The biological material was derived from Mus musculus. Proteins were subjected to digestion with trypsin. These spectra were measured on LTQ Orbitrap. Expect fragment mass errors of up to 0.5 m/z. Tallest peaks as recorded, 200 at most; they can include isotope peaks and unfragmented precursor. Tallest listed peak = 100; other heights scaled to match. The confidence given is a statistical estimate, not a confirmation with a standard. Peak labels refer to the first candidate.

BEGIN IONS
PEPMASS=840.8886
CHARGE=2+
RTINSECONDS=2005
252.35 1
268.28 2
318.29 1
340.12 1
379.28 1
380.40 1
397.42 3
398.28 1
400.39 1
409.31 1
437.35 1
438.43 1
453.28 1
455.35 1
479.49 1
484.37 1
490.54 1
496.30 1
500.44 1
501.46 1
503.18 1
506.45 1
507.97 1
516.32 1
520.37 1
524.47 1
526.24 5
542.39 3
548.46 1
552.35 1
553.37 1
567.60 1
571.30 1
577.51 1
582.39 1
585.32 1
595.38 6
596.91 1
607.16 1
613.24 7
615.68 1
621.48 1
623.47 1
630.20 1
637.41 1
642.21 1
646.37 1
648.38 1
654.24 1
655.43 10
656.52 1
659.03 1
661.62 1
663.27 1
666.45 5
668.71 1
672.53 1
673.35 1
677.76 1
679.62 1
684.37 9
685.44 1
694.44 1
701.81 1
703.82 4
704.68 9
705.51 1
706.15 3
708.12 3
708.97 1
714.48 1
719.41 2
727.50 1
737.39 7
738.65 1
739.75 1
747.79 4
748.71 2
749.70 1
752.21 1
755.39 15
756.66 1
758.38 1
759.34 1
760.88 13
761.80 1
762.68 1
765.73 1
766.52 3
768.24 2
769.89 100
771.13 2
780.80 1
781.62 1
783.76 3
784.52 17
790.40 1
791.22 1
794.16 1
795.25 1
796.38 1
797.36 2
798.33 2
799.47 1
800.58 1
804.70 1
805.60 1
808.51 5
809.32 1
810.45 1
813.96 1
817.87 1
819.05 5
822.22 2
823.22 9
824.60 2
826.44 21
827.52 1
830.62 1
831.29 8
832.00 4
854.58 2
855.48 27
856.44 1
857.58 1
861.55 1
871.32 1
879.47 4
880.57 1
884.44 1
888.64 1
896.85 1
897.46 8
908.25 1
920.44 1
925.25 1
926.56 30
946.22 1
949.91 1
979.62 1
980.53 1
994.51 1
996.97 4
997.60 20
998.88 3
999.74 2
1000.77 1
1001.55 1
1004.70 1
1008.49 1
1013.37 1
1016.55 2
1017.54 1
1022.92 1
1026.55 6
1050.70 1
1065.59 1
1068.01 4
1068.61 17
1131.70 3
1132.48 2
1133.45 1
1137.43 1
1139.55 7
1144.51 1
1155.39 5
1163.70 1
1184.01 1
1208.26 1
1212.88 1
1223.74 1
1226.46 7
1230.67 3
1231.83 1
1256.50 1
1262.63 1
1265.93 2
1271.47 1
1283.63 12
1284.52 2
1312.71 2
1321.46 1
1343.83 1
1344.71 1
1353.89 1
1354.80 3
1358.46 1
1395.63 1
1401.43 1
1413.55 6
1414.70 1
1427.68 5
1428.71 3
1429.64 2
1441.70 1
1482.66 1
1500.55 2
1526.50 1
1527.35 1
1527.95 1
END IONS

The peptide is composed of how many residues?
Peptide length = 18 residues.

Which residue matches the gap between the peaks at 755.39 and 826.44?
The spacing comes out at 71.05. That corresponds to alanine (A), residue mass 71.04.

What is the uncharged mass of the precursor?
1679.763 Da, calculated as (m/z − 1.00728) × 2.

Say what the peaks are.
268.28 y2 | 397.42 y3 | 526.24 y4 | 655.43 y5 | 784.52 y6 | 855.48 y7 | 926.56 y8 | 997.60 y9 | 1068.61 y10 | 1139.55 y11 | 1226.46 y12 | 1283.63 y13 | 1354.80 y14 | 769.89 y16^2+ | 542.39 b7 | 613.24 b8 | 684.37 b9 | 755.39 b10 | 826.44 b11 | 897.46 b12 | 1026.55 b13 | 1155.39 b14 | 1413.55 b16 | 760.88 y16-18^2+ | 595.38 b8-18 | 666.45 b9-18 | 737.39 b10-18 | 808.51 b11-18 | 879.47 b12-18 | 832.00 p-18^2+ | 656.52 y5 13C | 685.44 b9 13C | 809.32 b11-18 13C | 827.52 b11 13C | 856.44 y7 13C | 880.57 b12-18 13C | 1414.70 b16 13C

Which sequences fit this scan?
AAPSAGSAAAAAEEEESR[Label:13C(6)] - 99%